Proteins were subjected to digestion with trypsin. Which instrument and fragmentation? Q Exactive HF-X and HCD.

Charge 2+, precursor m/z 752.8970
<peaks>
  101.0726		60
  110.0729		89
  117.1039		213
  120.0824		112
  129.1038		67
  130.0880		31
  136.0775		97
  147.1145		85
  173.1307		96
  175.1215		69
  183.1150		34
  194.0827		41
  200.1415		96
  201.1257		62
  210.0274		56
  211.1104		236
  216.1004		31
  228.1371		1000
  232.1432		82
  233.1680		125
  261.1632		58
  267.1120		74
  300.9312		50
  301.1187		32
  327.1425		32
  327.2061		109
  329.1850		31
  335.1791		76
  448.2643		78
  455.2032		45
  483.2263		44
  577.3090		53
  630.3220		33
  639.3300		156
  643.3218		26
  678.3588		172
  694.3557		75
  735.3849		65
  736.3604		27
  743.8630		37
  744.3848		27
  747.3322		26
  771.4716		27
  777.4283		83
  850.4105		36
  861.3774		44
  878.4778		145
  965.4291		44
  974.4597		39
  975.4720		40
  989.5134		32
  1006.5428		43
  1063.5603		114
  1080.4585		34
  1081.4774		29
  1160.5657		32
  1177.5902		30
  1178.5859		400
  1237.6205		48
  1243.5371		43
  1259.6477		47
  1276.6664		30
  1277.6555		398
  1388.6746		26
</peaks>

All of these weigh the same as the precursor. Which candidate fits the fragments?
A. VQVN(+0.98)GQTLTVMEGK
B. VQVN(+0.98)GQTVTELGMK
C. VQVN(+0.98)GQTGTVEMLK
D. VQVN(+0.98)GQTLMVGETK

Answer: B
Match counts for b and y ions: 10 for A, 14 for B, 10 for C and 10 for D.

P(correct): 99%
Ion assignments:
Imm-Q 101.0726
y1-H2O 129.1038
y1-NH3 130.0880
y1 147.1145
internal-TV-CO 173.1307
internal-TV-H2O 183.1150
a2 200.1415
internal-TV 201.1257
b2-NH3 211.1104
b2 228.1371
internal-N(+0.98)GQ 301.1187
b3 327.2061
internal-QTV 329.1850
y3 335.1791
y4 448.2643
y5 577.3090
y12-H2O^2+ 630.3220
y12^2+ 639.3300
y6 678.3588
y13-H2O^2+ 694.3557
p-NH3^2+ 744.3848
y7 777.4283
y8 878.4778
y9-NH3 989.5134
y9 1006.5428
y10 1063.5603
y11-H2O 1160.5657
y11 1178.5859
y12-H2O 1259.6477
y12 1277.6555